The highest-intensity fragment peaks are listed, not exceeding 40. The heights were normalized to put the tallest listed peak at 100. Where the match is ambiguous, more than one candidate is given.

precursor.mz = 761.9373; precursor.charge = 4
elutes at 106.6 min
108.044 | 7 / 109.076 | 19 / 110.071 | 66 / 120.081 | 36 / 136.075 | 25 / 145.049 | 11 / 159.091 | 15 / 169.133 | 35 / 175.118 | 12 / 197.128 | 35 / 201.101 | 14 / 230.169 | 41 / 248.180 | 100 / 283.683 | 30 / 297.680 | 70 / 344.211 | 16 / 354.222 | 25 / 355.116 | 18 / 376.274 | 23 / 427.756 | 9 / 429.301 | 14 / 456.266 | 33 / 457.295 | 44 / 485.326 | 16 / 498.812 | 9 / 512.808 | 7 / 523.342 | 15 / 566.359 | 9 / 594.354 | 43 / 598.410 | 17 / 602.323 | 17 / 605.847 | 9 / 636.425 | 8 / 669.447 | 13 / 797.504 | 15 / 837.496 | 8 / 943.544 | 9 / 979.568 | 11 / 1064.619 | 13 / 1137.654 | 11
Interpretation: [TMT6plex]-NIHIFGLANVLHRPIILLDSLSGM[Oxidation]R
Certainty: probable, 90%
Modifications: a TMT 6/10/11-plex tag on the N-terminus and oxidation on M24
Formula: C135[13C]4H231N38[15N]O35S
Calculated monoisotopic mass: 3043.7320 Da
Explained intensity: 48%
Bonds covered: 8 of 24
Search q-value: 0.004
Protein match: Deubiquitinating protein VCPIP1 (Vcpip1, Q8CDG3)
Position in protein: 288-312
Organism: Mus musculus
Neutral mass: 3043.720 Da
Order not shown by the fragments: A8-M24
Peak identities: 110.071 = immonium H; 120.081 = immonium F; 175.118 = y1; 230.169 = tag ion; 297.680 = b3^2+; 344.211 = b1; 354.222 = b4^2+; 427.756 = b5^2+; 429.301 = a2; 456.266 = b6^2+; 457.295 = b2; 512.808 = b7^2+; 566.359 = a3; 594.354 = b3; 602.323 = y6-64

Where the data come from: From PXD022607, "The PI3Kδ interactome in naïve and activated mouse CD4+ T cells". Source organism: Mus musculus. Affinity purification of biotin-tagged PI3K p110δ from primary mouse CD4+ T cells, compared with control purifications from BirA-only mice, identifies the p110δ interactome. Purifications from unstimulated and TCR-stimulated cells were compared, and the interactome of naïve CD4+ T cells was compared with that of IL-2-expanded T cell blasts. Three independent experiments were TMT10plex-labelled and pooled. Sample conditions: material: CD4+ T cell blasts; extract: streptavidin affinity purification; mixed: p110δ-AviTag vs control pull-down, unstimulated vs TCR-stimulated. Cleaved with trypsin. Measured on Q Exactive Plus (HCD).